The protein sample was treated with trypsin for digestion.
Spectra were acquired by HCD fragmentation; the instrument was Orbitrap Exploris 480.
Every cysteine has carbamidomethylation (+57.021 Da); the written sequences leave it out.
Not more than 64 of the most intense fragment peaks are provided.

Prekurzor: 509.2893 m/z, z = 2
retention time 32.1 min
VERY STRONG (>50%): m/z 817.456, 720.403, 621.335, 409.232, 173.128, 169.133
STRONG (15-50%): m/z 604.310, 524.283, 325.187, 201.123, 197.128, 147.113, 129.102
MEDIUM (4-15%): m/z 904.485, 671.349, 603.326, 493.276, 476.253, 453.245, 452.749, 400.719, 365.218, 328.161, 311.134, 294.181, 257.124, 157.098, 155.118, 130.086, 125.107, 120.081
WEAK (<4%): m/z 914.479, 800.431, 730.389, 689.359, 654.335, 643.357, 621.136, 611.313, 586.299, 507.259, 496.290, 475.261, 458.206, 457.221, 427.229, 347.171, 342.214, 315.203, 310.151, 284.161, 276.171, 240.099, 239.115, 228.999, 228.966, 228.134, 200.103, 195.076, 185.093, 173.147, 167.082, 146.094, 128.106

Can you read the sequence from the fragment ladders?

Precursor m/z = 509.2893, charge = 2+, neutral mass = 1016.564 Da.

y series from the C-terminal end, starting value H2O + H+ (19.018):
y1 147.113: +128.095 = K
y2 294.181: +147.068 = F
y3 365.218: +71.037 = A
y4 493.276: +128.058 = Q
y5 621.335: +128.059 = Q
y6 720.403: +99.068 = V
y7 817.456: +97.053 = P
y8 904.485: +87.029 = S
From the final y ion to the full peptide (MH+): 113.09 = L/I

The match is the peptide LSPVQQAFK. Its calculated mass is 1016.565 Da. These steps cannot tell L from I.

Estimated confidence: 99%
Fragment annotation: 147.113: y1 | 294.181: y2 | 365.218: y3 | 493.276: y4 | 621.335: y5 | 720.403: y6 | 817.456: y7 | 409.232: y7^2+ | 904.485: y8 | 452.749: y8^2+ | 201.123: b2 | 129.102: y1-H2O | 130.086: y1-NH3 | 276.171: y2-H2O | 476.253: y4-NH3 | 604.310: y5-NH3 | 800.431: y7-NH3 | 400.719: y7-NH3^2+ | 173.128: a2 | 157.098: int. SP-CO | 167.082: int. SP-H2O | 169.133: int. PV-CO | 185.093: int. SP | 197.128: int. PV | 200.103: int. QA | 228.134: int. VQ | 257.124: int. QQ | 284.161: int. SPV | 325.187: int. PVQ | 328.161: int. QQA | 347.171: int. QAF | 427.229: int. VQQA | 453.245: int. PVQQ | 524.283: int. PVQQA | 671.349: int. PVQQAF | 120.081: imm F